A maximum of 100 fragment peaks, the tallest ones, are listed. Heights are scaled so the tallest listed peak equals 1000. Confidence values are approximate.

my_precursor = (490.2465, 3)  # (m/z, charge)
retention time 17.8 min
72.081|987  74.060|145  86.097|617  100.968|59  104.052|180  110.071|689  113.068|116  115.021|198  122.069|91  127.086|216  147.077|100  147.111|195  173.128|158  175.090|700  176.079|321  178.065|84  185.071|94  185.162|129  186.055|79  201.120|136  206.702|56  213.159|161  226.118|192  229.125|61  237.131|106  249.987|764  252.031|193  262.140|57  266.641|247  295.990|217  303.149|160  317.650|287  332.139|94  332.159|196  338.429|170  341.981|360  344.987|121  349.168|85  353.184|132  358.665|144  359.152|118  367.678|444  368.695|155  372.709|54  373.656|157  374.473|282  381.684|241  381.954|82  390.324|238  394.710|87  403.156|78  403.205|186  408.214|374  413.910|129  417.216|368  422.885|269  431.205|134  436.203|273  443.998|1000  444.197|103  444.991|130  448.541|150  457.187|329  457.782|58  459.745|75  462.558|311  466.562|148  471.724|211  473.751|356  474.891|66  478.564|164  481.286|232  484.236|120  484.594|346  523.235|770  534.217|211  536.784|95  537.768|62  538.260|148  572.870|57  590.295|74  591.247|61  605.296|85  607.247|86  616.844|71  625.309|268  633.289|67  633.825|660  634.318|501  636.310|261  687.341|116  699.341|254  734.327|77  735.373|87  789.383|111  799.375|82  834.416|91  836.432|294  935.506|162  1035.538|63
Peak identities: 147.111 (y(1) +K); 74.060 (y(1)(2+)); 262.140 (y(2) +D); 349.168 (y(3) +S); 175.090 (y(3)(2+)); 436.203 (y(4) +S); 523.235 (y(5) +S); 636.310 (y(6) +I); 836.432 (y(8) +TV); 935.506 (y(9) +V); 536.784 (y(10)(2+) +H); 633.825 (y(12)(2+) +GH); 422.885 (y(12)(3+)); 699.341 (y(13)(2+) +M); 466.562 (y(13)(3+)); 534.217 (b(5)); 633.289 (b(6) +V); 734.327 (b(7) +T); 367.678 (b(7)(2+)); 417.216 (b(8)(2+) +V); 473.751 (b(9)(2+) +I); 459.745 (y(9)-NH3(2+)); 625.309 (y(12)-NH3(2+)); 185.071 (b(2)-H2O); 358.665 (b(7)-H2O(2+)); 605.296 (a(6)); 484.236 (precursor-H2O(3+)); 213.159 (VI internal); 72.081 (imm. V); 86.097 (imm. L/I); 104.052 (imm. M); 110.071 (imm. H)
First choice: AMGHHVTVISSSDK (99%)
Precursor mass error: +2.5 ppm | Intensity explained: 44% | Bond coverage: 12 of 13 | Precursor neutral mass: 1467.718 Da

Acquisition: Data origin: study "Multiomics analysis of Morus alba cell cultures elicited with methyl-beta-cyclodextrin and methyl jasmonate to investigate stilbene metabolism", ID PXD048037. Source organism: Morus alba. Conditions of this sample: material: suspension culture cells; extract: total protein, phenol extraction, tryptic digest; treatment: control (unelicited); time: 72 h. The digesting enzyme was trypsin. Fragmentation was carried out by CID, with 6550 iFunnel Q-TOF LC/MS as the instrument.